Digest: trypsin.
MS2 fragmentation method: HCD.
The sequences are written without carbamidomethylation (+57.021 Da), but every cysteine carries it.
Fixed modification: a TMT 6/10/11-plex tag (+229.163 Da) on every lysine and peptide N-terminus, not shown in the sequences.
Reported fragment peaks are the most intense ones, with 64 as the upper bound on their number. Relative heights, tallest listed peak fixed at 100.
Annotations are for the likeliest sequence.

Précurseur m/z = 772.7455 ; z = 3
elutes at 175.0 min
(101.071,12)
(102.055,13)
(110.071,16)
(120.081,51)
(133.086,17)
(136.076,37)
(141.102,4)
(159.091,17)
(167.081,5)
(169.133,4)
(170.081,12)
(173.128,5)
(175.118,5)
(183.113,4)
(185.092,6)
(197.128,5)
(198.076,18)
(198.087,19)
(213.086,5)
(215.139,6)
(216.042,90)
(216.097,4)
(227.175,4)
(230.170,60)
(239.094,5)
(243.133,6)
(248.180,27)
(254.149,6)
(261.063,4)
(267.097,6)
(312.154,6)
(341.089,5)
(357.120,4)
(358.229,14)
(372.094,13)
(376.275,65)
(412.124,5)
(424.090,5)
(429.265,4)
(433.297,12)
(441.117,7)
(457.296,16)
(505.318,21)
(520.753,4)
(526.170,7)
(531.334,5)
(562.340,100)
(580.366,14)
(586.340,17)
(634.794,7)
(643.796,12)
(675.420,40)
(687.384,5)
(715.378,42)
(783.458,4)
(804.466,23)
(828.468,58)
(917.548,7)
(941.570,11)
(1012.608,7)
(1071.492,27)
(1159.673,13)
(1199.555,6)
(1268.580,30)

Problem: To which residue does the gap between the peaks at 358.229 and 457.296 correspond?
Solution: For a gap of 99.067, the match is valine (V), with residue mass 99.068.

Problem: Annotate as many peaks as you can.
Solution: 376.28 y1, 505.32 y2, 562.34 y3, 675.42 y4, 804.47 y5, 917.55 y6, 358.23 b1, 457.30 b2, 586.34 b3, 715.38 b4, 828.47 b5, 1071.49 b6, 1199.56 b7, 1268.58 b8-H2O, 687.38 a4, 198.09 internal QS-H2O, 215.14 internal EL-CO, 216.10 internal QS, 227.18 internal LL, 243.13 internal EL, 357.12 internal LY(ph), 372.09 internal Y(ph)Q, 101.07 immonium Q, 102.06 immonium E, 136.08 immonium Y, 216.04 immonium Y(ph), 230.17 tag ion

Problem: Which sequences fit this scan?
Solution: QVEELY(ph)QSLLELGEK - near certain

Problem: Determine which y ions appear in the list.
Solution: y1, y2, y3, y4, y5 and y6.

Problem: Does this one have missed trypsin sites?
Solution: No, none.